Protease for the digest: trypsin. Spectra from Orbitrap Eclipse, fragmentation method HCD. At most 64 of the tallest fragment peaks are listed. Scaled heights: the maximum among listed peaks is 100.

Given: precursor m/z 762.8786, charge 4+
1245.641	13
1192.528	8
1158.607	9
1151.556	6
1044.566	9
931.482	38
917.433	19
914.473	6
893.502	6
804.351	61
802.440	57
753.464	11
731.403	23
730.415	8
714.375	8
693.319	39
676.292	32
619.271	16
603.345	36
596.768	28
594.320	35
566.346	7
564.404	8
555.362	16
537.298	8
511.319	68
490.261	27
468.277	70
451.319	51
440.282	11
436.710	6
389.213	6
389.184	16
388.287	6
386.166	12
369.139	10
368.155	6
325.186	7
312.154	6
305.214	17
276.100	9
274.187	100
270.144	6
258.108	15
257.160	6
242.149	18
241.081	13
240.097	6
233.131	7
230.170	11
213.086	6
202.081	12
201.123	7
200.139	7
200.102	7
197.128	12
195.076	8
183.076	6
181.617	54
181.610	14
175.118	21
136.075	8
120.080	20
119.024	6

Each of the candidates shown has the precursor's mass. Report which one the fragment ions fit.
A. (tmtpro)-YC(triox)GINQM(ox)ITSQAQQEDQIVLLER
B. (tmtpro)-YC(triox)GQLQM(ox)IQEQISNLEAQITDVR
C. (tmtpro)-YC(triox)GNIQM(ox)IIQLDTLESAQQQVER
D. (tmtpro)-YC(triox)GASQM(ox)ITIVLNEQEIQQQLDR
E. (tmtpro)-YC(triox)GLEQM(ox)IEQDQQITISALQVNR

Choice B ((tmtpro)-YC(triox)GQLQM(ox)IQEQISNLEAQITDVR). Looking at matched b and y ions, we get 4 for A, 17 for B, 4 for C, 4 for D and 4 for E.

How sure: high, 90%
Annotation:
- imm. Y, 136.075
- y1, 175.118
- int AQ, 200.102
- int IS, 201.123
- int SN, 202.081
- int QE-H2O, 240.097
- int QL, 242.149
- y2-NH3, 257.160
- int QE, 258.108
- y2, 274.187
- int QM(ox), 276.100
- intact tag, 305.214
- int QEQ-H2O, 368.155
- int QEQ, 386.166
- int LQM(ox), 389.184
- y3, 389.213
- a1, 440.282
- b1, 468.277
- y4, 490.261
- y5, 603.345
- b2, 619.271
- b3, 676.292
- y6-NH3, 714.375
- y6, 731.403
- y7, 802.440
- b4, 804.351
- b5, 917.433
- y8, 931.482
- y9, 1044.566
- y10, 1158.607
- b7, 1192.528
- y11, 1245.641